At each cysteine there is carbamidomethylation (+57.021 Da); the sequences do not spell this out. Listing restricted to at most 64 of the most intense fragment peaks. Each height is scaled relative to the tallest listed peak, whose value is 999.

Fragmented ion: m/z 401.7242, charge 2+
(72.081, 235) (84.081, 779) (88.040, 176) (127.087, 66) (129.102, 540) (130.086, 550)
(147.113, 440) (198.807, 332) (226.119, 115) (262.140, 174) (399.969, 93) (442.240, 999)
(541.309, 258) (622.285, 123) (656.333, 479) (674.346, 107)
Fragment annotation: y(1) +K = 147.11; y(2) +D = 262.14; y(6) = 674.35; b(5) = 541.31; b(6) +D = 656.33; y(1)-H2O = 129.10; y(1)-NH3 = 130.09; b(2)-NH3 = 226.12; imm K-NH3 = 84.08; imm D = 88.04
First choice: KNQIGDK, probable, 95%
Modifications: none | Formula: C33H59N11O12 | Error: -0.8 ppm | Share of listed intensity explained: 66% | Organism: Rattus norvegicus | Observed mass: 801.434 Da | Specificity: one end was not made by the enzyme

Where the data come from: Sample from Rattus norvegicus. Conditions of this sample: method: nanoLC-MS/MS, data-dependent acquisition, label-free. Protease for the digest: trypsin.